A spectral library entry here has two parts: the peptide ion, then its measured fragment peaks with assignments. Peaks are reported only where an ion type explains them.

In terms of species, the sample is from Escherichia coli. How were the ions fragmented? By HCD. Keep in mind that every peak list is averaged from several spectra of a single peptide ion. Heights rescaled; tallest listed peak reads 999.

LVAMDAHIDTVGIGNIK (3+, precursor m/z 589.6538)
[129.102,84] <y1-H2O>, [130.086,60] <y1-NH3>, [147.113,120] <y1>, [175.090,48] <internal AM-CO>, [185.165,999] <a2>, [203.085,30] <internal AM>
[209.104,62] <internal AH>, [213.160,325] <b2>, [260.197,71] <y2>, [284.197,45] <b3>, [324.130,39] <internal DAH>, [374.240,31] <y3>
[431.261,143] <y4>, [544.346,33] <y5>, [583.830,133] <y11++>, [601.367,175] <y6>, [619.348,80] <y12++>, [676.862,67] <y13++>
[700.434,46] <y7>, [742.383,72] <y14++>, [768.896,30] <y15-H2O++>, [777.901,415] <y15++>, [801.483,85] <y8>, [827.437,74] <y16++>
[916.510,261] <y9>, [1029.594,211] <y10>, [1166.652,69] <y11>
Estimated probability: 99%

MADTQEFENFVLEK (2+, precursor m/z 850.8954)
[120.081,999] <Imm-F>, [129.103,775] <y1-H2O>, [130.086,348] <y1-NH3>, [147.113,549] <y1>, [175.090,594] <a2>, [203.085,398] <b2>
[258.145,250] <y2-H2O>, [318.112,389] <b3>, [389.241,476] <y3>, [488.309,231] <y4>, [1025.521,271] <y8>, [1154.572,177] <y9>
[1155.578,193] <y9 isotope>
Estimated probability: 99%

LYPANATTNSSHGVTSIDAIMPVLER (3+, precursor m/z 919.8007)
[249.160,965] <a2>, [277.154,268] <b2>, [283.140,402] <internal PAN>, [354.177,236] <internal PANA>, [417.246,83] <y3>, [455.224,70] <internal PANAT>
[613.366,999] <y5>, [744.407,739] <y6>, [857.491,360] <y7>, [928.528,477] <y8>, [1014.014,87] <y19++>, [1043.555,715] <y9>
[1064.538,161] <y20++>, [1100.056,102] <y21++>, [1156.644,153] <y10>, [1157.077,193] <y22++>, [1192.598,123] <y23++>, [1232.615,85] <y24-NH3++>
[1241.125,394] <y24++>, [1243.671,238] <y11>, [1344.719,375] <y12>, [1443.786,65] <y13>, [1500.808,229] <y14>, [1637.865,62] <y15>
Estimated probability: 99%

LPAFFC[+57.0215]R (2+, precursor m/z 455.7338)
[120.081,335] <Imm-F>, [141.102,396] <internal PA-CO>, [158.092,84] <y1-NH3>, [169.097,311] <internal PA>, [175.119,277] <y1>, [183.149,142] <a2>
[211.145,89] <b2>, [316.165,50] <internal PAF>, [318.122,111] <y2-NH3>, [335.151,57] <y2>, [399.192,255] <y6++>, [465.192,64] <y3-NH3>
[482.218,228] <y3>, [612.264,34] <y4-NH3>, [629.287,720] <y4>, [700.324,999] <y5>, [797.375,325] <y6>
Estimated probability: 99%